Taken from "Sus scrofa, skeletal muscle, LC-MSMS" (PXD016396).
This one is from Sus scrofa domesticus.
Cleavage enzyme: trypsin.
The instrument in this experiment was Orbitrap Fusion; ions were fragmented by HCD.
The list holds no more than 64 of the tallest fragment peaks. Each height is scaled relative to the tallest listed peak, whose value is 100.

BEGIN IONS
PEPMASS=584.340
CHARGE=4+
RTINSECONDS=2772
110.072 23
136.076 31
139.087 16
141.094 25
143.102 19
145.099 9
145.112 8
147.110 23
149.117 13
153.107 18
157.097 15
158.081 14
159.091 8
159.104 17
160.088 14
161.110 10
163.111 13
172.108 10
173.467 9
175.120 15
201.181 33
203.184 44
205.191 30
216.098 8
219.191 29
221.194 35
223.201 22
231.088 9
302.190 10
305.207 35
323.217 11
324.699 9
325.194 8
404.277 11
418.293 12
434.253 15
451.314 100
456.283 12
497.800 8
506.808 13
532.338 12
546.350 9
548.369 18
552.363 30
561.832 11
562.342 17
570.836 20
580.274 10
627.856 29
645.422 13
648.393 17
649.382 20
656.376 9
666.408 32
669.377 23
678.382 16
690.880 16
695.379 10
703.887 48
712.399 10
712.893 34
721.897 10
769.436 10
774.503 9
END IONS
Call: (+304.21)-VQLLH(+15.99)TQNTSLINTK(+304.21)
How sure: 0.55
Precursor neutral mass: 2333.331 Da
What each peak is: 451.314 is y1+; 703.887 is y10-NH3++; 712.893 is b10-H2O++; 666.408 is y3+; 552.363 is y2+; 627.856 is b8++; 669.377 is b9-H2O++; 110.072 is immonium H; 570.836 is b7++; 649.382 is y3-NH3+; 648.393 is y3-H2O+; 678.382 is b9++; 506.808 is b6++; 645.422 is b3+; 456.283 is b5++; 532.338 is b2+; 561.832 is b7-H2O++; 404.277 is b1+; 721.897 is b10++; 712.399 is y10++; 769.436 is b11-H2O++; 324.699 is y3-H2O++; 497.800 is b6-H2O++; 325.194 is y3-NH3++; 216.098 is int. NT